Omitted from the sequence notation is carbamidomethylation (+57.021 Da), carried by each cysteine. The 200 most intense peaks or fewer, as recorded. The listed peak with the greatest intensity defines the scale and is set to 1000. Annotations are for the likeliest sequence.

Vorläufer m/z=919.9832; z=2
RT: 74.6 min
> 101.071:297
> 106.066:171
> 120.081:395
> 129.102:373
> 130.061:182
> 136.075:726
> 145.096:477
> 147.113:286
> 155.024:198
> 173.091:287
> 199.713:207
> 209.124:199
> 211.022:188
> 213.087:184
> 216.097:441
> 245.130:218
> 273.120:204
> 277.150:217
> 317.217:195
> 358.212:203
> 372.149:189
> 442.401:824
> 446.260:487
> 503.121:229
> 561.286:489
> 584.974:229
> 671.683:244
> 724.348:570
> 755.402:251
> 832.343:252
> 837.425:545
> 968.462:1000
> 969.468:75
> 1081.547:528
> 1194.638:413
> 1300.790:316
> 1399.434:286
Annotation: 968.462 -> y8 | 136.075 -> imm(Y) | 724.348 -> y6 | 837.425 -> y7 | 1081.547 -> y9 | 561.286 -> y5 | 446.260 -> y4 | 145.096 -> a2 | 216.097 -> SQ internal | 1194.638 -> y10 | 129.102 -> y1-H2O | 101.071 -> imm(Q) | 173.091 -> b2 | 147.113 -> y1 | 245.130 -> IM internal | 273.120 -> SQG internal | 358.212 -> IIM internal | 317.217 -> y3 | 969.468 -> y8 13C
Candidate peptides: {"TASQGSLIIMLYDEGIK": "99%"}
PTMs: none
Chemical formula: C81H135N19O27S
Error: +1.2 ppm
Share of listed intensity explained: 62%
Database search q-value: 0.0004
Protein: Flagellar secretion chaperone FliS (HMPREF9195_00043, A0AA87NU52)
Measured neutral mass: 1837.952 Da

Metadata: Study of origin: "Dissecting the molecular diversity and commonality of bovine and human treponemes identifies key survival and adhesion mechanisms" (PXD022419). Sample conditions: material: cell pellet. The proteins had been digested by trypsin. The measurements were made on Q Exactive.